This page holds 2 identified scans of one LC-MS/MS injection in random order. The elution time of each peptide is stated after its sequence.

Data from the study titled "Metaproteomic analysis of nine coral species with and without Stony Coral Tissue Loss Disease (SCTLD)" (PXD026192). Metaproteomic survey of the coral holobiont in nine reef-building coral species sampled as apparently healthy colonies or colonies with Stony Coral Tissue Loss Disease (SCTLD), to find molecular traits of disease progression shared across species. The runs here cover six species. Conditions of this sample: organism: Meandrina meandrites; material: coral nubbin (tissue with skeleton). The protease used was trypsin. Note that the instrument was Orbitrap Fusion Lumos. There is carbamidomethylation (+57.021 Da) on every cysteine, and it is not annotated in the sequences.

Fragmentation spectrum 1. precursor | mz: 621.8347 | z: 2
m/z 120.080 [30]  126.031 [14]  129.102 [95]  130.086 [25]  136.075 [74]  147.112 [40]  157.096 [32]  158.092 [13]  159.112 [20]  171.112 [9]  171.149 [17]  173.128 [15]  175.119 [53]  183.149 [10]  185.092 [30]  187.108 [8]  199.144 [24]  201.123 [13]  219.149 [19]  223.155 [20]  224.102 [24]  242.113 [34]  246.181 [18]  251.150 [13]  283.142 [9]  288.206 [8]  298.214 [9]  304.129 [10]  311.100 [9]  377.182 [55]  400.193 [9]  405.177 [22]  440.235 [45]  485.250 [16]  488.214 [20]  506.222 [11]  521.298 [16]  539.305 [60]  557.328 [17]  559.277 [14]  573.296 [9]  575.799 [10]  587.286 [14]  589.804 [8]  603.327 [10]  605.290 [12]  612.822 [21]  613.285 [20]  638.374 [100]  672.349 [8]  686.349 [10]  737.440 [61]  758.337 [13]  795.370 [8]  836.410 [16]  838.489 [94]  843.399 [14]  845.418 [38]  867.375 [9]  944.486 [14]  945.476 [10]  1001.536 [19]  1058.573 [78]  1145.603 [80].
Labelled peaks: 638.374 is y6+ | 838.489 is y8+ | 1145.603 is y11+ | 1058.573 is y10+ | 136.075 is Imm-Y | 737.440 is y7+ | 539.305 is y5+ | 377.182 is a4+ | 175.119 is y1+ | 440.235 is y4+ | 242.113 is b3+ | 157.096 is a2+ | 185.092 is b2+ | 199.144 is internal VV | 224.102 is b3-H2O+ | 405.177 is b4+ | 612.822 is prec-H2O++ | 488.214 is b5-H2O+ | 171.149 is internal VV-CO | 173.128 is internal TV-CO | 587.286 is b6-H2O+ | 158.092 is y1-NH3+ | 201.123 is internal TV | 605.290 is b6+ | 506.222 is b5+ | 686.349 is b7-H2O+ | 298.214 is internal VVV
Likeliest peptide: PSGYTVVVGAHR
Estimated probability: 99%
Runners-up: n/a
RT (min): 26.5

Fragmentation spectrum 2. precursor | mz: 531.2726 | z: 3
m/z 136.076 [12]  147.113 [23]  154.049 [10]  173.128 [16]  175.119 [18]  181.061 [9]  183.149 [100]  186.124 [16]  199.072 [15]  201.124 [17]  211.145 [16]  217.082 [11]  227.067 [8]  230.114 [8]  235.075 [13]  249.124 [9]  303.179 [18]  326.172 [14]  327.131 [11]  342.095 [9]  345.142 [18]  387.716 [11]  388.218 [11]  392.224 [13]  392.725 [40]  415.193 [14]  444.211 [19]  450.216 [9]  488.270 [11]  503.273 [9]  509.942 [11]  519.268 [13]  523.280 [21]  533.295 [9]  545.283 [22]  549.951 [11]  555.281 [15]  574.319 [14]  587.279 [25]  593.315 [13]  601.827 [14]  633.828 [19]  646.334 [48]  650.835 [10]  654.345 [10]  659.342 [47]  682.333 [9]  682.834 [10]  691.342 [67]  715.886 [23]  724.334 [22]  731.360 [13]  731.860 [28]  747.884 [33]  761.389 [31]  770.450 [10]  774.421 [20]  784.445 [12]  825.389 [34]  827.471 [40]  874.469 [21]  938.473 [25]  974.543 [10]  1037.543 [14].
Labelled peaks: 183.149 is a2+ | 691.342 is y11++ | 659.342 is y11-CH4SO++ | 825.389 is y6+ | 747.884 is y12++ | 761.389 is y6-CH4SO+ | 938.473 is y7+ | 587.279 is y4+ | 715.886 is y12-CH4SO++ | 724.334 is y5+ | 523.280 is y4-CH4SO+ | 874.469 is y7-CH4SO+ | 633.828 is y10++ | 444.211 is internal DTQV | 345.142 is internal DTQ | 303.179 is y2+ | 175.119 is y1+ | 211.145 is b2+ | 555.281 is b5+ | 326.172 is b3+ | 601.827 is y10-CH4SO++ | 1037.543 is y8+ | 519.268 is y8++ | 509.942 is prec-CH4SO+++ | 327.131 is internal DTQ-H2O | 654.345 is b6+ | 682.834 is y11-NH3++ | 450.216 is y3+ | 682.333 is y11-H2O++ | 503.273 is b9++
Likeliest peptide: PIDTQVITHHM[Oxidation]QR
Estimated probability: 99%
Runners-up: n/a
RT (min): 24.3